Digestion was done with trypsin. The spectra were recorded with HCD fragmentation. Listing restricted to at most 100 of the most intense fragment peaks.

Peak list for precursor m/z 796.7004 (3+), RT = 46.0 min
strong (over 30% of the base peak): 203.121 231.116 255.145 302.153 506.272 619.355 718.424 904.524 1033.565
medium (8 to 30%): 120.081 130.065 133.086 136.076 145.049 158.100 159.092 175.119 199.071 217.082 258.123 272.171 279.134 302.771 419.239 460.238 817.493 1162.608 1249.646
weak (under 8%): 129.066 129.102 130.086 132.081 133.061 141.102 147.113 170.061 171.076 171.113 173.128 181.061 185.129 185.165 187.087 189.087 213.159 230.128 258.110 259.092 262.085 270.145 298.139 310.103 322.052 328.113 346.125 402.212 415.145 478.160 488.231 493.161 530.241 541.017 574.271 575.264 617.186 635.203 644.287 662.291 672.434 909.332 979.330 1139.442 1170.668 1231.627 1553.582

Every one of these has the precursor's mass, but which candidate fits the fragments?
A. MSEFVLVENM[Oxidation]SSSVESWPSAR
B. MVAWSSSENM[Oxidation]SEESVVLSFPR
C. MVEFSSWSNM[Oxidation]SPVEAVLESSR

Result: B, MVAWSSSENM[Oxidation]SEESVVLSFPR. The matched b and y ions number 1 for A, 17 for B and 2 for C.

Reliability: 0.99
Ions assigned: y1+ at 175.119, y2+ at 272.171, y3+ at 419.239, y4+ at 506.272, y5+ at 619.355, y6+ at 718.424, y7+ at 817.493, y8+ at 904.524, y9+ at 1033.565, y10+ at 1162.608, y11+ at 1249.646, b2+ at 231.116, b3+ at 302.153, b4+ at 488.231, b5+ at 575.264, b6+ at 662.291, b10+ at 1139.442, y2-NH3+ at 255.145, y3-NH3+ at 402.212, y11-H2O+ at 1231.627, b6-H2O+ at 644.287, b14-H2O+ at 1553.582, a2+ at 203.121, a4+ at 460.238, VA internal at 171.113, VL-CO internal at 185.165, SE-CO internal at 189.087, SE-H2O internal at 199.071, VL internal at 213.159, SE internal at 217.082, AW-CO internal at 230.128, AW internal at 258.123, EE internal at 259.092, NM[Oxidation] internal at 262.085, SEE-H2O internal at 328.113, SEE internal at 346.125, SENM[Oxidation] internal at 478.160, M[Oxidation]SEE internal at 493.161, imm F at 120.081, imm W at 159.092